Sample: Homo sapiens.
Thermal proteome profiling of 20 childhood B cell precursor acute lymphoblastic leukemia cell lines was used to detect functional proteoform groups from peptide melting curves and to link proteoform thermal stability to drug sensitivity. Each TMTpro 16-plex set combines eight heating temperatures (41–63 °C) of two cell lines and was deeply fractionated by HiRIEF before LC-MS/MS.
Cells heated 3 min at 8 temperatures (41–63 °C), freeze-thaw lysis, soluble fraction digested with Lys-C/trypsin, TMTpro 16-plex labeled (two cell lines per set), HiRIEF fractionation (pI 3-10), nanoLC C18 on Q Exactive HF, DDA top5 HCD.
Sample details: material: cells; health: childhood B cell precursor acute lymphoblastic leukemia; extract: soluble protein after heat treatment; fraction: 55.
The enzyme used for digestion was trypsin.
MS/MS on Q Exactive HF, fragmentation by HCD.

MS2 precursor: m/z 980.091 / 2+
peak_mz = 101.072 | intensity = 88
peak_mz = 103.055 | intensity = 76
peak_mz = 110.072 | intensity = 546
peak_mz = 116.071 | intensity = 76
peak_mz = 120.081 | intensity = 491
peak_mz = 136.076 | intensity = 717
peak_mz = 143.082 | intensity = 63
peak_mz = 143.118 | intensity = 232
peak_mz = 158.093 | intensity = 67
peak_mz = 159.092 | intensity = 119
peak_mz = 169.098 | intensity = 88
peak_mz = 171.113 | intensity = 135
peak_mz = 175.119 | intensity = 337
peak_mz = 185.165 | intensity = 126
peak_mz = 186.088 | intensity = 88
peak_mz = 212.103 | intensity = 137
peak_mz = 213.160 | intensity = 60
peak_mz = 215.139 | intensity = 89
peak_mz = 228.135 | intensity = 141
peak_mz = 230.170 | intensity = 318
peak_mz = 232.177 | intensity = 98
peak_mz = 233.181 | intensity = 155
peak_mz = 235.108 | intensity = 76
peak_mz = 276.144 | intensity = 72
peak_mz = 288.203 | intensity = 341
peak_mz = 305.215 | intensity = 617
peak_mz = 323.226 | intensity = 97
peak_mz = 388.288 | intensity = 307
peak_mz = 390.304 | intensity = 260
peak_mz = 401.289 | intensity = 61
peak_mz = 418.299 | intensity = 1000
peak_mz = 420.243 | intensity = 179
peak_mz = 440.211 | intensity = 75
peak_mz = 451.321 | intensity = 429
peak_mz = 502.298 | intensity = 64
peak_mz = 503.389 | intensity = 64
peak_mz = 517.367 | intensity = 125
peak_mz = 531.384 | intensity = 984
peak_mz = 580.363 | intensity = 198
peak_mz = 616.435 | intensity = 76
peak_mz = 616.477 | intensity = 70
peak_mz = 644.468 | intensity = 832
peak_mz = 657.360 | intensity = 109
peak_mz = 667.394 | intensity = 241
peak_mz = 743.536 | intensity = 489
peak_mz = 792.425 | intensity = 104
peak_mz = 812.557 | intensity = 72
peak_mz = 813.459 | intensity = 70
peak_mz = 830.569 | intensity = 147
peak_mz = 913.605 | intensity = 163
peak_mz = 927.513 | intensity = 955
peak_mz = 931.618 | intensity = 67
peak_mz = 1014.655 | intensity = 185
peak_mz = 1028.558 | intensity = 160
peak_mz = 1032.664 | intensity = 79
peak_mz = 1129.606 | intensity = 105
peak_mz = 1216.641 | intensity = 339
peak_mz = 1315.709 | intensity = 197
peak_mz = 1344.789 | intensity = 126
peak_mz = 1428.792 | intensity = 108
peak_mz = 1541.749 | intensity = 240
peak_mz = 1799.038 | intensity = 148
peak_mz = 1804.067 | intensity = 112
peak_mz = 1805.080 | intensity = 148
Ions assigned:
imm Y 136.076
IV-CO internal 185.165
IV internal 213.160
tag ion 305.215
a1 390.304
b1 418.299
y1 451.321
a2 503.389
b2 531.384
y2 580.363
a3 616.477
b3 644.468
y3 667.394
b4 743.536
b5-H2O 812.557
b5 830.569
b6-H2O 913.605
y5 927.513
b6 931.618
b7-H2O 1014.655
y6 1028.558
b7 1032.664
y7 1129.606
y8 1216.641
y9 1315.709
y10 1428.792
Possible identities:
1. [+304.2071]-LLIVSTTPYSEK[+304.2071], 99%
Mods: a TMTpro tag on the N-terminus and a TMTpro tag on K12 | Elemental formula: C78[13C]14H153N15[15N]4O26 | Calculated monoisotopic mass: 1958.1585 Da | Matched intensity: 60% | Cleavages seen: 10 of 11 | Protein match: RuvB-like 2 (RUVBL2, Q9Y230) | Protein positions: 354-365 | Protein's organism: Homo sapiens | Measured neutral mass: 1958.167 Da | Residues the ladder does not order: P8-Y9